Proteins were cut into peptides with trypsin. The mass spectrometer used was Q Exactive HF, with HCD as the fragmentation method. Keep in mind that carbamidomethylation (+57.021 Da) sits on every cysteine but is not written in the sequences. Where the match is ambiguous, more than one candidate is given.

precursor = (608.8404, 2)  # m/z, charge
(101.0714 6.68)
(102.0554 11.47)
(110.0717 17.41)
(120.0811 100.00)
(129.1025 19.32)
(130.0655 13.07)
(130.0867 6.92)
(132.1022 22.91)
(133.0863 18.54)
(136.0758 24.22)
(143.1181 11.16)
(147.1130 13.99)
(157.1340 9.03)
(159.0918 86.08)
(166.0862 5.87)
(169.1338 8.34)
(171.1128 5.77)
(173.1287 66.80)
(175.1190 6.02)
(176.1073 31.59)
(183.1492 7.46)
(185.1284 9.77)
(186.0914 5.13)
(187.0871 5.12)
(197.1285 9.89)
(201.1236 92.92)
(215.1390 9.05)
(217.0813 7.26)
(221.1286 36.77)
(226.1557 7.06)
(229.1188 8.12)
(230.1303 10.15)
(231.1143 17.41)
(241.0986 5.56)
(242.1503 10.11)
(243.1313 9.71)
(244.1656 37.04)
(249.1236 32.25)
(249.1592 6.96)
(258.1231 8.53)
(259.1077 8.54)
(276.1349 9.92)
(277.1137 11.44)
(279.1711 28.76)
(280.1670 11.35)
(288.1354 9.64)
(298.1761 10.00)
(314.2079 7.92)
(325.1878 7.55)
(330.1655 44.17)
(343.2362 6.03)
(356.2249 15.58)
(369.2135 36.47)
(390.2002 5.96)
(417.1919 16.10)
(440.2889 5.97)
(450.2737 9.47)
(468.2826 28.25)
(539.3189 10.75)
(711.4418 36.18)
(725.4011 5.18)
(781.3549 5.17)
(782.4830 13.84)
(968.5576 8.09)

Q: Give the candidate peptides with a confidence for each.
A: FTWAPSLAVPK
Confidence in the match: 99%

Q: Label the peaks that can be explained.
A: 120.0811 = F immonium | 159.0918 = W immonium | 244.1656 = y2 | 221.1286 = a2 | 369.2135 = internal APSL | 711.4418 = y7 | 249.1236 = b2 | 468.2826 = internal PSLAV | 129.1025 = y1-H2O | 231.1143 = b2-H2O | 417.1919 = b3-H2O | 356.2249 = y7²⁺ | 147.1130 = y1 | 782.4830 = y8 | 280.1670 = internal PSL-H2O | 298.1761 = internal PSL | 968.5576 = y9 | 226.1557 = y2-H2O | 130.0867 = y1-NH3 | 343.2362 = y3

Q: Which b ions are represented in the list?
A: b2.

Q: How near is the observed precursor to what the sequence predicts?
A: Computed m/z 608.8399, giving +0.9 ppm error.

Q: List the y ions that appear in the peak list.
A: y1, y2, y3, y7, y8 and y9.